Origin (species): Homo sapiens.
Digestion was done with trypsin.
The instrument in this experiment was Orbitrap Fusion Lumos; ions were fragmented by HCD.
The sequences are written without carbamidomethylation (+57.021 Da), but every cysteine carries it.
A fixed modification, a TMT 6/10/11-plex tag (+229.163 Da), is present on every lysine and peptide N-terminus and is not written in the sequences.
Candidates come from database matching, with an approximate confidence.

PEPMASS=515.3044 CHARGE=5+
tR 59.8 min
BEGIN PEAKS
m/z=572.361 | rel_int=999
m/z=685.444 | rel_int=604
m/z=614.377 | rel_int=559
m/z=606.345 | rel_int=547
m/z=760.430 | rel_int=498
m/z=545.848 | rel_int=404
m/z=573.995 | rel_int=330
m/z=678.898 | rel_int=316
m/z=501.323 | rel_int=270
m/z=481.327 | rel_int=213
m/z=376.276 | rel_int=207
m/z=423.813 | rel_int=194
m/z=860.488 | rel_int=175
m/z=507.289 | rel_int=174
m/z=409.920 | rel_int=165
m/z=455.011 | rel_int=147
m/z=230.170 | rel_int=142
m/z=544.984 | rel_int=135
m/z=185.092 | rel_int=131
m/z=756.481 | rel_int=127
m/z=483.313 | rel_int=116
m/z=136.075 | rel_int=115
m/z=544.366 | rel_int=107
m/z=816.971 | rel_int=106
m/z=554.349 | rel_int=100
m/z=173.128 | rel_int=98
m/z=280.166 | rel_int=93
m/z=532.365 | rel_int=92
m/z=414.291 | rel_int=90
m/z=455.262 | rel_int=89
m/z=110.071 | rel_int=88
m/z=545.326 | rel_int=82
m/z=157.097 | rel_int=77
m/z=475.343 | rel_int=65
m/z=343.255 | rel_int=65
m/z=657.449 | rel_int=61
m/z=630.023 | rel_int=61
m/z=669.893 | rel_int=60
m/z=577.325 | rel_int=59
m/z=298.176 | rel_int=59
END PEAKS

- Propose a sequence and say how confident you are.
  LASALAPSIYEHEDIKK (confident, 99%)

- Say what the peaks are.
  imm H = 110.07 | imm Y = 136.08 | int. PS-CO = 157.10 | int. PS = 185.09 | intact tag = 230.17 | int. PSI-H2O = 280.17 | int. PSI = 298.18 | b1 = 343.26 | y1 = 376.28 | y6+++ = 409.92 | b2 = 414.29 | y3++ = 423.81 | y4++ = 481.33 | b3-H2O = 483.31 | b3 = 501.32 | y8+++ = 507.29 | a4 = 544.37 | y9+++ = 544.98 | y5++ = 545.85 | b4-H2O = 554.35 | b4 = 572.36 | y10+++ = 574.00 | y11+++ = 606.35 | y6++ = 614.38 | y12+++ = 630.02 | a5 = 657.45 | y7-H2O++ = 669.89 | y7++ = 678.90 | b5 = 685.44 | b6 = 756.48 | y8++ = 760.43 | y9++ = 816.97 | y10++ = 860.49

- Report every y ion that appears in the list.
  y1, y3, y4, y5, y6, y7, y8, y9, y10, y11 and y12.